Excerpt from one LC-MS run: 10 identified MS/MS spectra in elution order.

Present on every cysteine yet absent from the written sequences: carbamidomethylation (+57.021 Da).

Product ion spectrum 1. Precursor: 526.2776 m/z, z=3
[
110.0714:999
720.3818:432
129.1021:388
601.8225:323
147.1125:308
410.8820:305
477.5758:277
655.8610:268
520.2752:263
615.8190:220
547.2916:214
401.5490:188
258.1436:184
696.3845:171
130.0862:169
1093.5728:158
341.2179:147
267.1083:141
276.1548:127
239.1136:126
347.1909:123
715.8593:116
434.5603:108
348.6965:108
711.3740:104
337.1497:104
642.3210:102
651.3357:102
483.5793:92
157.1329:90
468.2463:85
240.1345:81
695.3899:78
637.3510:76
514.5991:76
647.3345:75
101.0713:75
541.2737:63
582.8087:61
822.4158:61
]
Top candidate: HELRTANLTGHAEK (0.99)
Mods: none; Precursor mass error: -0.5 ppm; Explained intensity: 65%; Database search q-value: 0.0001
Annotation: 110.0714 (Imm-H); 720.3818 (y13++); 129.1021 (y1-H2O); 147.1125 (y1); 655.8610 (y12++); 520.2752 (precursor-H2O+++); 615.8190 (b11++); 547.2916 (b10++); 258.1436 (y2-H2O); 130.0862 (y1-NH3); 1093.5728 (b10); 267.1083 (b2); 276.1548 (y2); 239.1136 (a2); 347.1909 (y3); 715.8593 (b13++); 711.3740 (y13-H2O++); 642.3210 (y6); 651.3357 (b12++); 541.2737 (y5); 822.4158 (b7)

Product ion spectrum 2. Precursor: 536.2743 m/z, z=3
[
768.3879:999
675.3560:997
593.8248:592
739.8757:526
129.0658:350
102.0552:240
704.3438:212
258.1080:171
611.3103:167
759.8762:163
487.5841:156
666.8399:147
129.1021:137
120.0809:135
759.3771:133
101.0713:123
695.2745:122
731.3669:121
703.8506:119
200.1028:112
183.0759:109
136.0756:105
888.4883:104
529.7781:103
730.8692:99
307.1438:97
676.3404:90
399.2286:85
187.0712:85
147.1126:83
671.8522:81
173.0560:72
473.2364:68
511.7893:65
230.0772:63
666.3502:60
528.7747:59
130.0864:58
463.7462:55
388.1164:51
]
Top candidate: AGEYIFERGSRHGK (0.99)
Mods: none; Precursor mass error: -0.1 ppm; Explained intensity: 74%; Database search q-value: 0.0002
Annotation: 768.3879 (y13++); 675.3560 (y11++); 593.8248 (y10++); 739.8757 (y12++); 129.0658 (b2); 102.0552 (Imm-E); 258.1080 (b3); 759.8762 (y13-NH3++); 666.8399 (y11-NH3++); 129.1021 (y1-H2O); 120.0809 (Imm-F); 759.3771 (y13-H2O++); 101.0713 (a2); 731.3669 (y12-NH3++); 136.0756 (Imm-Y); 399.2286 (y7++); 187.0712 (internal GE); 147.1126 (y1); 666.3502 (y11-H2O++); 528.7747 (y9-NH3++); 130.0864 (y1-NH3); 463.7462 (y8++)

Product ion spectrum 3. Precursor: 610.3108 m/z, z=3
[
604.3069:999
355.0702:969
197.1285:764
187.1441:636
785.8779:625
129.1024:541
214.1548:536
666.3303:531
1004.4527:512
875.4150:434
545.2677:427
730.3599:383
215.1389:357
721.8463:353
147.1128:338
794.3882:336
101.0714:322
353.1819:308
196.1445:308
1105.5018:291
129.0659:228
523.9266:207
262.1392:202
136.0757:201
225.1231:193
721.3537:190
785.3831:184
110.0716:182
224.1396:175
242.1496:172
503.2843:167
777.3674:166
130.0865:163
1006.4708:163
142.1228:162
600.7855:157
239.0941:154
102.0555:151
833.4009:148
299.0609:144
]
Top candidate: QIQQLESNNRDLQDK (0.99)
Mods: none; Precursor mass error: +1.7 ppm; Explained intensity: 56%; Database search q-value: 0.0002
Annotation: 604.3069 (precursor-H2O+++); 785.8779 (y13-NH3++); 129.1024 (y1-H2O); 214.1548 (a2); 666.3303 (y11++); 545.2677 (y9++); 730.3599 (y12++); 721.8463 (y12-NH3++); 147.1128 (y1); 794.3882 (y13++); 101.0714 (a1); 353.1819 (b3-NH3); 262.1392 (y2); 225.1231 (b2-NH3); 721.3537 (y12-H2O++); 785.3831 (y13-H2O++); 224.1396 (b2-H2O); 242.1496 (b2); 503.2843 (y4); 130.0865 (y1-NH3); 600.7855 (y10-H2O++); 102.0555 (Imm-E); 833.4009 (b14-NH3++)

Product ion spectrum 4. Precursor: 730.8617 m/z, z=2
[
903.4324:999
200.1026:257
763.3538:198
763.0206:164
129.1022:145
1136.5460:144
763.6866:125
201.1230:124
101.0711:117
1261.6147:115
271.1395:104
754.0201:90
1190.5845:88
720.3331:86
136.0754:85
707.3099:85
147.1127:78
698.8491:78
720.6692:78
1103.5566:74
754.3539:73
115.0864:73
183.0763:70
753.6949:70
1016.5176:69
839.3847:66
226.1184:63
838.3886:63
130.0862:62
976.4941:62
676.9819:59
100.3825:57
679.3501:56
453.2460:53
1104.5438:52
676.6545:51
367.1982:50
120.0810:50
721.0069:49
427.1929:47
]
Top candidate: DIQQTEQTIEQK (0.90)
Mods: none; Precursor mass error: -4.5 ppm; Explained intensity: 14%; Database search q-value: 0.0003
Annotation: 129.1022 (y1-H2O); 201.1230 (a2); 101.0711 (Imm-Q); 147.1127 (y1); 130.0862 (y1-NH3); 976.4941 (y8); 1104.5438 (y9)

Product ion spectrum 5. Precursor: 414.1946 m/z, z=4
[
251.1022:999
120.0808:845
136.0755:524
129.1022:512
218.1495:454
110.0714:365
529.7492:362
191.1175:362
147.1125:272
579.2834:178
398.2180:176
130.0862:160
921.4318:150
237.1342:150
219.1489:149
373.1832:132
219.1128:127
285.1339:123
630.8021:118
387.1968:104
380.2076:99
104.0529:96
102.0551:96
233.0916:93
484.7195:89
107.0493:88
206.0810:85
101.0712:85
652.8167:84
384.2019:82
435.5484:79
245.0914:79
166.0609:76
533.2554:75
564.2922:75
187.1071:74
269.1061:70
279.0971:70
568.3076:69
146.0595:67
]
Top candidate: DYAFVHMEKEADAK (0.99)
Mods: none; Precursor mass error: -0.7 ppm; Explained intensity: 77%; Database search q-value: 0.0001
Annotation: 251.1022 (a2); 120.0808 (Imm-F); 136.0755 (Imm-Y); 129.1022 (y1-H2O); 218.1495 (y2); 110.0714 (Imm-H); 529.7492 (y9++); 191.1175 (internal AF-CO); 147.1125 (y1); 579.2834 (y10++); 130.0862 (y1-NH3); 921.4318 (y8); 237.1342 (internal VH); 219.1128 (internal AF); 104.0529 (Imm-M); 102.0551 (Imm-E); 652.8167 (y11++); 384.2019 (internal FVH); 435.5484 (y11+++); 533.2554 (y5); 269.1061 (internal HM); 279.0971 (b2)

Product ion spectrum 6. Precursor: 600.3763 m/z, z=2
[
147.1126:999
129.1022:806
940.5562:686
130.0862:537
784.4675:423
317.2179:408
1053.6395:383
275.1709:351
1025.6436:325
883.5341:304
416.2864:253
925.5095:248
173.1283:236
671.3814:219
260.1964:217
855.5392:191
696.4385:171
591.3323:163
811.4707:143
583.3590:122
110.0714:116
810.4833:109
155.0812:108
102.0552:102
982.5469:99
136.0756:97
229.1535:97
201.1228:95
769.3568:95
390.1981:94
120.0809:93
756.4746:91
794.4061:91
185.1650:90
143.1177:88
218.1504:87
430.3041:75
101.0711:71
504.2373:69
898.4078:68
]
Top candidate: SINRSLIVGLK (0.99)
Mods: none; Precursor mass error: -1.4 ppm; Explained intensity: 68%; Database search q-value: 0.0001
Annotation: 147.1126 (y1); 129.1022 (y1-H2O); 940.5562 (b9); 130.0862 (y1-NH3); 784.4675 (b7); 317.2179 (y3); 1053.6395 (b10); 1025.6436 (a10); 883.5341 (b8); 416.2864 (y4); 173.1283 (a2); 671.3814 (b6); 260.1964 (y2); 855.5392 (a8); 201.1228 (b2); 756.4746 (a7)

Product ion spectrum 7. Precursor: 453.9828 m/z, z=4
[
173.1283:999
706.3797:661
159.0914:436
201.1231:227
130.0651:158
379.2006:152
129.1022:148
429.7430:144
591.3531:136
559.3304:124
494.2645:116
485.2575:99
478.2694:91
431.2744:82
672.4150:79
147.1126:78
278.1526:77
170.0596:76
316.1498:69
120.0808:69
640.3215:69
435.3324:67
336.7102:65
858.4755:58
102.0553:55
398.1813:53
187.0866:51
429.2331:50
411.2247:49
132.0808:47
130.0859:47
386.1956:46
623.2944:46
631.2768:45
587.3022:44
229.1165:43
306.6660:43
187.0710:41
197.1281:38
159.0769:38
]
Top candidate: KNPGGWWEGELQARGK (0.90)
Mods: none; Precursor mass error: -2.5 ppm; Explained intensity: 35%; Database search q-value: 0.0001
Annotation: 159.0914 (Imm-W); 129.1022 (y1-H2O); 429.7430 (y8++); 559.3304 (y5); 494.2645 (y9++); 485.2575 (y9-H2O++); 431.2744 (y4); 672.4150 (y6); 147.1126 (y1); 640.3215 (b6); 336.7102 (y6++); 858.4755 (y8); 102.0553 (Imm-E); 398.1813 (internal PGGW); 130.0859 (y1-NH3); 623.2944 (b6-NH3); 587.3022 (y10++)
Looks chimeric with: SLDLVTMK [z=2] - 201.1231 (b2); 278.1526 (y2); 316.1498 (b3); 379.2006 (y3); 429.2331 (b4); 478.2694 (y4); 591.3531 (y5); 706.3797 (y6)

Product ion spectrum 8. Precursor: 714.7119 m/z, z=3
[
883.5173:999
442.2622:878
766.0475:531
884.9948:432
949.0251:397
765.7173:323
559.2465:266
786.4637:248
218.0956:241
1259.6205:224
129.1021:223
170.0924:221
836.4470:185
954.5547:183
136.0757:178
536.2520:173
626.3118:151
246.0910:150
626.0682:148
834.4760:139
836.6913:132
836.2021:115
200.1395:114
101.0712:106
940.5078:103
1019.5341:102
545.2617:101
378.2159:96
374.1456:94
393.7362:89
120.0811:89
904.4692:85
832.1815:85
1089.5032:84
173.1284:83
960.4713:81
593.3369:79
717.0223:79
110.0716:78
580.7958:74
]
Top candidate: NMQTSGRLSNVAPPCILRK (0.90)
Mods: only the fixed ones; Precursor mass error: -2.7 ppm; Explained intensity: 61%; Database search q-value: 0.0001
Annotation: 883.5173 (y7); 442.2622 (y7++); 884.9948 (y16++); 949.0251 (y17++); 786.4637 (y6); 218.0956 (a2); 1259.6205 (b12); 129.1021 (y1-H2O); 954.5547 (y8); 536.2520 (b10-H2O++); 246.0910 (b2); 834.4760 (y15++); 200.1395 (y3-NH3++); 101.0712 (Imm-Q); 940.5078 (y17-NH3++); 545.2617 (b10++); 374.1456 (b3); 393.7362 (y6++); 1089.5032 (b10)

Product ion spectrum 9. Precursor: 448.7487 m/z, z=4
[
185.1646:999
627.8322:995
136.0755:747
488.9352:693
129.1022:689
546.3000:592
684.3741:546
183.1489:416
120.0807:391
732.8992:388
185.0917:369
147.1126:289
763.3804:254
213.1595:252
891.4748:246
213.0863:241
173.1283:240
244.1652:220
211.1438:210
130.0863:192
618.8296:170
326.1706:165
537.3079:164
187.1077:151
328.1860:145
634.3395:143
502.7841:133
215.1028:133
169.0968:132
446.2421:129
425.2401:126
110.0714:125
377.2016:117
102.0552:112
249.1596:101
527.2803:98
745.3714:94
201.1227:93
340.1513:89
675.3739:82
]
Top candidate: LVDPLYSIKEKETEK (0.99)
Mods: none; Precursor mass error: -0.5 ppm; Explained intensity: 89%; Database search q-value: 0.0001
Annotation: 185.1646 (a2); 627.8322 (y10++); 136.0755 (Imm-Y); 488.9352 (y12+++); 129.1022 (y1-H2O); 546.3000 (y9++); 684.3741 (y11++); 183.1489 (internal PL-CO); 732.8992 (y12++); 185.0917 (internal DP-CO); 147.1126 (y1); 763.3804 (y6); 213.1595 (b2); 891.4748 (y7); 213.0863 (internal DP); 173.1283 (internal SI-CO); 211.1438 (internal PL); 130.0863 (y1-NH3); 618.8296 (y10-H2O++); 326.1706 (internal DPL); 187.1077 (internal VD-CO); 328.1860 (b3); 634.3395 (y5); 502.7841 (y8++); 215.1028 (internal VD); 446.2421 (y7++); 425.2401 (b4); 377.2016 (y3); 102.0552 (Imm-E); 527.2803 (y13+++); 745.3714 (y6-H2O); 201.1227 (internal SI); 675.3739 (y11-H2O++)

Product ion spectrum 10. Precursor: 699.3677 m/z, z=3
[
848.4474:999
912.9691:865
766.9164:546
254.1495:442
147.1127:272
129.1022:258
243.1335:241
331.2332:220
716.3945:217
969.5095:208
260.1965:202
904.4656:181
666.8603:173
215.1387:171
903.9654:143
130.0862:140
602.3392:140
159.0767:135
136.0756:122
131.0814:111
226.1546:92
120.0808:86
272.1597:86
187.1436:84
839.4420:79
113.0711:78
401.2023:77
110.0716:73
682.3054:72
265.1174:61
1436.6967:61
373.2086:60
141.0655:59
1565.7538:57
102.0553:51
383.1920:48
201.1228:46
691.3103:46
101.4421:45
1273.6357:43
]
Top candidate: GTIEYTVESRDSLNSIALK (0.99)
Mods: none; Precursor mass error: +0.7 ppm; Explained intensity: 92%; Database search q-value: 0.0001
Annotation: 848.4474 (y15++); 912.9691 (y16++); 766.9164 (y14++); 254.1495 (b3-H2O); 147.1127 (y1); 129.1022 (y1-H2O); 243.1335 (internal IE); 331.2332 (y3); 716.3945 (y13++); 969.5095 (y17++); 260.1965 (y2); 904.4656 (y16-H2O++ iso1); 666.8603 (y12++); 215.1387 (internal TI); 903.9654 (y16-H2O++); 130.0862 (y1-NH3); 602.3392 (y11++); 159.0767 (b2); 136.0756 (Imm-Y); 131.0814 (a2); 272.1597 (b3); 187.1436 (internal TI-CO); 839.4420 (y15-H2O++); 401.2023 (b4); 265.1174 (internal YT); 373.2086 (a4); 141.0655 (b2-H2O); 1565.7538 (b14); 102.0553 (Imm-E); 383.1920 (b4-H2O); 201.1228 (internal TV)

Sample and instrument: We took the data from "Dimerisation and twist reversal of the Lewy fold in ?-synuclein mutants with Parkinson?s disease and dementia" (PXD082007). Biological source: Homo sapiens. The sample: material: brain; extract: sarkosyl-insoluble fraction; method: label-free LC-MS/MS, Q Exactive Plus. Digestion protease: trypsin. Note that fragmentation was by HCD.